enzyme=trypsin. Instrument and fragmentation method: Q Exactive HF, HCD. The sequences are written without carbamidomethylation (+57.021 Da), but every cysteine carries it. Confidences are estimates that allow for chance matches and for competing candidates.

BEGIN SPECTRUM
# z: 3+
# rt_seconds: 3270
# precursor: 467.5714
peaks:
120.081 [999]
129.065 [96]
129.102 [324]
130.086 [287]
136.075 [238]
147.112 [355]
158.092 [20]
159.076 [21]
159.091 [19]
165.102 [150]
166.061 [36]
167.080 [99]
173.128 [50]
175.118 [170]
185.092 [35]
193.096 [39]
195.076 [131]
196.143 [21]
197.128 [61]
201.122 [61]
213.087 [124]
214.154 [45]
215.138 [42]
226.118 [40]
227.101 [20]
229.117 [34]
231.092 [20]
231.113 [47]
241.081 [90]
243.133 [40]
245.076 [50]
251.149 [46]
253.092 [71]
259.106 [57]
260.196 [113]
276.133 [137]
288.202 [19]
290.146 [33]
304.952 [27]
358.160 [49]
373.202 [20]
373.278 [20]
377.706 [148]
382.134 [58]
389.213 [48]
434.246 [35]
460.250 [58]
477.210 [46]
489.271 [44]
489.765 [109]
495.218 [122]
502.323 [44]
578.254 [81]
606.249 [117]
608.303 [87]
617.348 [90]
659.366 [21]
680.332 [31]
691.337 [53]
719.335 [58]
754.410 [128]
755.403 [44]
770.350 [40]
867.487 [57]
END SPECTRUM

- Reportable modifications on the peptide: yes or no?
  The answer is no.

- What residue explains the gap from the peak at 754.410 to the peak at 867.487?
  The residue mass of leucine or isoleucine (L/I) is 113.084, which matches the gap of 113.077.

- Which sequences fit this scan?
  EEFQIHDELLK (0.99)

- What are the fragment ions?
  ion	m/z
y1	147.112
y2	260.196
y3	373.278
y4	502.323
y5	617.348
y6	754.410
y6^2	377.706
y7	867.487
y7^2	434.246
y1-H2O	129.102
y1-NH3	130.086
y8-H2O^2	489.271
y8-NH3^2	489.765
b2-H2O	241.081
internal-EL-CO	215.138
internal-EL	243.133
internal-DE	245.076
internal-IH	251.149
internal-HD	253.092
internal-FQ	276.133
internal-DEL	358.160
internal-HDE	382.134
internal-IHDE	495.218
imm F	120.081